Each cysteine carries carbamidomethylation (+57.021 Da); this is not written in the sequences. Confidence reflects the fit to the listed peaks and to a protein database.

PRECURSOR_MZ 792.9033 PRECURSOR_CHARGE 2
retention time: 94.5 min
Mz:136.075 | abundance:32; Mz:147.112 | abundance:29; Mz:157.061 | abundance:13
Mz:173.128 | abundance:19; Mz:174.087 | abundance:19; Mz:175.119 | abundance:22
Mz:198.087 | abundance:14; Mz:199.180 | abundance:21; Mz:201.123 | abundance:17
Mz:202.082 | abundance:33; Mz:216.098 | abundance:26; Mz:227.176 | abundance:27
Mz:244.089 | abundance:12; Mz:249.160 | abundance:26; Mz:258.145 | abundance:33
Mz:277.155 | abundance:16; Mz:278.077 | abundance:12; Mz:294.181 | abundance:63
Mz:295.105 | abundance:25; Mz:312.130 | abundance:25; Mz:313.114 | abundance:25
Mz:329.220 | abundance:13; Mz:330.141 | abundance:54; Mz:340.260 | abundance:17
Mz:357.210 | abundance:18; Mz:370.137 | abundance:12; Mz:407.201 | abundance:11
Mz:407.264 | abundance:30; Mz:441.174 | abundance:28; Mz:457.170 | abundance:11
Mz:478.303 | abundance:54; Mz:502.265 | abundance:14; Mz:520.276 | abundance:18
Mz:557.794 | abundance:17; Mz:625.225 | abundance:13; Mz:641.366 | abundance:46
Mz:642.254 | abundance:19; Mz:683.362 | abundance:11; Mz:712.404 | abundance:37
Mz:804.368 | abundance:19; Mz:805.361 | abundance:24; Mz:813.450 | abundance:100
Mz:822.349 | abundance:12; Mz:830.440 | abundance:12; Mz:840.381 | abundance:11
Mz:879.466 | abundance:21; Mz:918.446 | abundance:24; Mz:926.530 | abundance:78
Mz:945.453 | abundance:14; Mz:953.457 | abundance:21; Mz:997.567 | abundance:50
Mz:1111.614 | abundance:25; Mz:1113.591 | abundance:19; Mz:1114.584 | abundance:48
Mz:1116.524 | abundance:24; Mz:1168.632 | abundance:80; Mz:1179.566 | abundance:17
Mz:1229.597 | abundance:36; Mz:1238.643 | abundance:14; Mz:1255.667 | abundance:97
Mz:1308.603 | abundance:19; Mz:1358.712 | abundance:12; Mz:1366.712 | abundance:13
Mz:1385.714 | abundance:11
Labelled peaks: y1 +K 147.112, y2 +F 294.181, y3 +L 407.264, y4 +A 478.303, y5 +Y 641.366, y6 +A 712.404, y7 +T 813.450, y8 +L 926.530, y9 +A 997.567, y10 +N 1111.614, y11 +G 1168.632, y12 +S 1255.667, b2 +NS 202.082, b3 +Q 330.141, y2-NH3 277.155, y12-NH3 1238.643, y13-NH3 1366.712, y13-H2O^2 683.362, b3-H2O 312.130, b3-NH3 313.114, b5-NH3 457.170, b7-NH3 642.254, a2 174.087, internal SQ-H2O 198.087, internal SQ 216.098, internal ALTA 357.210, imm(Y) 136.075
Peptide call: NSQSGNALTAYALFK (near certain, 99%)
Elemental formula: C70H109N19O23
Precursor mass error: -1.5 ppm
Observed mass: 1583.792 Da
Order taken from the database: N1-S2

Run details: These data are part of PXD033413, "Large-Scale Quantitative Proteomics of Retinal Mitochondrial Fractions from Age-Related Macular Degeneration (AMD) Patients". The sample was sourced from Homo sapiens. Experimental condition: material: retinal pigment epithelium, organelle-enriched fraction; clinical group: early AMD (Minnesota Grading System stage 2). Proteins were digested with trypsin. Acquired on Orbitrap Fusion Lumos.